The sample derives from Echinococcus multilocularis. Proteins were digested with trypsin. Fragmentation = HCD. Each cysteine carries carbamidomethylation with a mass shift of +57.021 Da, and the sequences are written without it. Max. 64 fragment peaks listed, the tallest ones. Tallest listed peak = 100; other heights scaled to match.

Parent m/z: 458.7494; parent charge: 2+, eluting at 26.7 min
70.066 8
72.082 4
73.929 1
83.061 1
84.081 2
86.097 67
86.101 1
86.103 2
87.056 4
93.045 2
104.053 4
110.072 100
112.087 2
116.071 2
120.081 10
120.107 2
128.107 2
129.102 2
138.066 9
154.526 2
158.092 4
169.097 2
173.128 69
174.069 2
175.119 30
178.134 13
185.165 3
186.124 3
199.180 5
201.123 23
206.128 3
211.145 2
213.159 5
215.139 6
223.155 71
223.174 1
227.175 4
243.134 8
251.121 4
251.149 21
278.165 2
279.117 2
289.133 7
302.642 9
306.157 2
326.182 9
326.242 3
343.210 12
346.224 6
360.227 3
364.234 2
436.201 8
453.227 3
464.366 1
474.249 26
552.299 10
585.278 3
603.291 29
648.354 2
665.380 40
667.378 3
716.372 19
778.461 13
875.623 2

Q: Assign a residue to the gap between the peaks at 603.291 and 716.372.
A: The residue matching the gap of 113.081 is leucine or isoleucine (L/I), residue mass 113.084.

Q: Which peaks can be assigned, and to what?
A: y1 at 175.119; y3 at 343.210; y4 at 474.249; y5 at 603.291; y6 at 716.372; b2 at 201.123; y1-17 at 158.092; y3-17 at 326.182; y5-18 at 585.278; a2 at 173.128; PA internal at 169.097; LI-28 internal at 199.180; IE-28 internal at 215.139; LI internal at 227.175; IE internal at 243.134; Imm-P at 70.066; Imm-L/I at 86.097; Imm-M at 104.053; Imm-R-17 at 112.087

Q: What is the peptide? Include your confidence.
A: SLIEMPAR (confident, 99%)
Likely interfering peptide: HIIVFMR (2+, m/z 458.27): b2 at 251.149; y2 at 306.157; b3 at 364.234; y3 at 453.227; y4 at 552.299; y5 at 665.380; y6 at 778.461